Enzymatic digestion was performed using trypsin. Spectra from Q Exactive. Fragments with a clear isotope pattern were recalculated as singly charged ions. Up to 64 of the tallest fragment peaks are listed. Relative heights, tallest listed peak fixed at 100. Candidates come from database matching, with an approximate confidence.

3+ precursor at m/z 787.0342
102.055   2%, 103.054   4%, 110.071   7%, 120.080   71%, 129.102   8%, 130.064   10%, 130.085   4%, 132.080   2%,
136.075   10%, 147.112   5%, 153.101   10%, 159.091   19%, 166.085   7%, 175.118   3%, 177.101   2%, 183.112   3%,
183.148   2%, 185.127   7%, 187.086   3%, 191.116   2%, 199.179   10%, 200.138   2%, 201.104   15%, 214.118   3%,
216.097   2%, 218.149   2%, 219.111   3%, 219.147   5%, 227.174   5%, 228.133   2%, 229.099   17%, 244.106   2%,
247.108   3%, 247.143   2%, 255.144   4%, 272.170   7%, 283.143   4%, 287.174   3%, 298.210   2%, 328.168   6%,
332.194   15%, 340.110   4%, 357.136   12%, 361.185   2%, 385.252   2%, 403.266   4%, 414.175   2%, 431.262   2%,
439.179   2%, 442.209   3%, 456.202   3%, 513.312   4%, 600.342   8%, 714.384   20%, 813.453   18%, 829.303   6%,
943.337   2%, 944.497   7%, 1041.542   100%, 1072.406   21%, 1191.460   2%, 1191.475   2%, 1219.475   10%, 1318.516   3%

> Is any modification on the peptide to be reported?
No modification to report.

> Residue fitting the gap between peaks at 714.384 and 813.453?
It works out to 99.069, which fits valine (V) (residue mass 99.068).

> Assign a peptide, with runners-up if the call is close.
FEHGDGGEWGFVPMVNSGAIPR (confident, 99%)

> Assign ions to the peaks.
y1 (175.118), y2 (272.170), y3 (385.252), y5 (513.312), y6 (600.342), y7 (714.384), y8 (813.453), y9 (944.497), y10 (1041.542), b3 (414.175), b8 (829.303), b10 (1072.406), b11 (1219.475), y2-NH3 (255.144), a11 (1191.475), internal-AI (185.127), internal-PM-CO (201.104), internal-VN (214.118), internal-SGA (216.097), internal-FV-CO (219.147), internal-PM (229.099), internal-WG (244.106), internal-FV (247.143), internal-VPM (328.168), internal-PMVN (442.209), imm E (102.055), imm H (110.071), imm F (120.080), imm W (159.091)

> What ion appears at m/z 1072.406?
What appears at m/z 1072.406 is b10, namely the first 10 residues (FEHGDGGEWG), charge 1+.

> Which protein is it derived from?
17-beta-hydroxysteroid dehydrogenase-like protein (DASC09_006870, A0AAV5QFG3, Saccharomycopsis crataegensis), residues 368 to 389.